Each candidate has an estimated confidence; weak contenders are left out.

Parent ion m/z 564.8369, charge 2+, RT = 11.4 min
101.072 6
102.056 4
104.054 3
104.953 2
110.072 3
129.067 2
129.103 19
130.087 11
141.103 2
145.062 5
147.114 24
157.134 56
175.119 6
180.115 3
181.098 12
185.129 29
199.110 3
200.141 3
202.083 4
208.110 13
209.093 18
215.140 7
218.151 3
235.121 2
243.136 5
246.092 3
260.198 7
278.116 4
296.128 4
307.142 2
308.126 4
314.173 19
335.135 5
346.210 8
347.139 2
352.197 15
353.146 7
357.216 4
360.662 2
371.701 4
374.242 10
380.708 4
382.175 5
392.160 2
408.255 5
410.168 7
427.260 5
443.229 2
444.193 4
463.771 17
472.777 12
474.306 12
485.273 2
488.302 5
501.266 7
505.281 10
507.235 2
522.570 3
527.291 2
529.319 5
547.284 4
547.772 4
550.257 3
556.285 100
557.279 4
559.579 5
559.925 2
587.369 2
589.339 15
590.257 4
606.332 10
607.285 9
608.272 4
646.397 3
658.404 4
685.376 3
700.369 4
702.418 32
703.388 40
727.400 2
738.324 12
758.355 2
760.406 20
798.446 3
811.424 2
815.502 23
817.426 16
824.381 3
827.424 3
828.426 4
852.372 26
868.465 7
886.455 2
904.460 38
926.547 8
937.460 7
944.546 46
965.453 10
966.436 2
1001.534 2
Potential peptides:
1. AIEIIDKGAAK (99%)
PTMs: none | Calculated monoisotopic mass: 1127.6550 Da | Explained intensity: 37% | Bonds covered: 9 of 10 | From protein: Mannose-1-phosphate guanyltransferase (DEACI_2049, A0A8S0WA67) | Taxon: Acididesulfobacillus acetoxydans | Observed mass: 1127.659 Da
Assignments: 102.056 (Imm-E), 129.103 (y1-H2O), 130.087 (y1-NH3), 147.114 (y1), 157.134 (a2), 185.129 (b2), 200.141 (y2-H2O), 218.151 (y2), 314.173 (b3), 346.210 (y4), 357.216 (internal IDK), 408.255 (y8++), 427.260 (b4), 463.771 (y9-H2O++), 472.777 (y9++), 474.306 (y5), 529.319 (y10++), 589.339 (y6), 702.418 (y7), 815.502 (y8), 944.546 (y9)
Likely co-fragmented peptide: QPSGGPTMNIK, 2+, precursor 565.29. Ions: 260.198 (y2), 374.242 (y3), 505.281 (y4), 606.332 (y5), 703.388 (y6), 760.406 (y7), 817.426 (y8), 904.460 (y9)

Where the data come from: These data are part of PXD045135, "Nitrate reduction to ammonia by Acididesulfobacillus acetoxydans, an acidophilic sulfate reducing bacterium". Sample origin: Acididesulfobacillus acetoxydans. Sample conditions: strain: DSM 29876; material: cells; medium: anoxic basal medium with glycerol and yeast extract; time: mid-exponential phase; treatment: sulfate as electron acceptor (20 mM sulfate). Digest: trypsin. Fragmentation was carried out by HCD, with Orbitrap Exploris 480 as the instrument.